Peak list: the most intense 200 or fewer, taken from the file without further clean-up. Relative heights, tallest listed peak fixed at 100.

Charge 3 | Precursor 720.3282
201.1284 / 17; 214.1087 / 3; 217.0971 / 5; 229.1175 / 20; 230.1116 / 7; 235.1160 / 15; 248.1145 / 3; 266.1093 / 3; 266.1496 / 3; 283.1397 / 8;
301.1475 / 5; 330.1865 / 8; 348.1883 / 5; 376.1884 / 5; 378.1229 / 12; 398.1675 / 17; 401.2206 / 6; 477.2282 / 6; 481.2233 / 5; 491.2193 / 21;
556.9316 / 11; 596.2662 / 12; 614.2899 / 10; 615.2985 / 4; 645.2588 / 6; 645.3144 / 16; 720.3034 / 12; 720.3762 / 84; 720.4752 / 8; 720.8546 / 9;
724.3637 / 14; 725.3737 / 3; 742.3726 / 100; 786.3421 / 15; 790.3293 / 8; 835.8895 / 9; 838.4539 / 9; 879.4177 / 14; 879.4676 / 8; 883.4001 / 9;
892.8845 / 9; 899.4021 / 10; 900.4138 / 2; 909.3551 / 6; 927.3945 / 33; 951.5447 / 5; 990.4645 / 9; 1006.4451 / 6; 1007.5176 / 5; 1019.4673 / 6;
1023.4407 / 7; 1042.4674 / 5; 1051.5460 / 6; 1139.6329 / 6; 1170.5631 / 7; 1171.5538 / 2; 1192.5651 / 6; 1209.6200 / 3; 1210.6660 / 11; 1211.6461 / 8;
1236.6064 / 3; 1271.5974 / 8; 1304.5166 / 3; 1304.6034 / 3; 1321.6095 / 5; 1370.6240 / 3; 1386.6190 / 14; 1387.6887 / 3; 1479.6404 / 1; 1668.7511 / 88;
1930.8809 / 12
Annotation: 348.1883 y4; 477.2282 y5 +E; 645.3144 y7 +PA; 742.3726 y8 +P; 879.4177 y9 +H; 1170.5631 y11 +YQ; 1271.5974 y12 +T; 1386.6190 y13 +D; 786.3421 y15^2+ +GQ; 1668.7511 y16 +P; 1930.8809 y18 +FD; 1023.4407 y19^2+ +D; 229.1175 b2 +LD; 376.1884 b3 +F; 491.2193 b4 +D; 230.1116 y5-H2O^2+; 724.3637 y8-H2O; 990.4645 y10-NH3; 883.4001 y17-H2O^2+; 235.1160 int HP; 266.1496 int PPA; 283.1397 int PGQ; 398.1675 int DPGQ; 725.3737 y8-H2O M+1
Likeliest peptide: LDFDPGQDTYQHPPAEGGSK
Confidence: 99%
PTMs: none
Molecular formula: C94H135N25O34
Matched intensity: 51%
Cleavages seen: 13 of 19
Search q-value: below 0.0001
Neutral mass: 2157.963 Da
Order not shown by the fragments: G6-Q7, Y10-Q11, P14-A15, G17-K20

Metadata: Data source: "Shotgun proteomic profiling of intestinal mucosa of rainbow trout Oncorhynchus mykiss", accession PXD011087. Species of origin: Oncorhynchus mykiss. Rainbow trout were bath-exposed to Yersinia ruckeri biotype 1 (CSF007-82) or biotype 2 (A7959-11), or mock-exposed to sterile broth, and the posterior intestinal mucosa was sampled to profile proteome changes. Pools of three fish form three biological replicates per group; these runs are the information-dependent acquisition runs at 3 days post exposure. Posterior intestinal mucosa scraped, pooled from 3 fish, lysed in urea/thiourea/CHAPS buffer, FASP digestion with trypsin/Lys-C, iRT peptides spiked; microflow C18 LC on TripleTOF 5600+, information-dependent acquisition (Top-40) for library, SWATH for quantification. Recorded for this sample: material: posterior intestinal mucosa; treatment: Yersinia ruckeri biotype 2 (A7959-11) bath exposure; time: 3 days post exposure; extract: FASP tryptic digest. Protease: trypsin. Instrument for these spectra: TripleTOF 5600.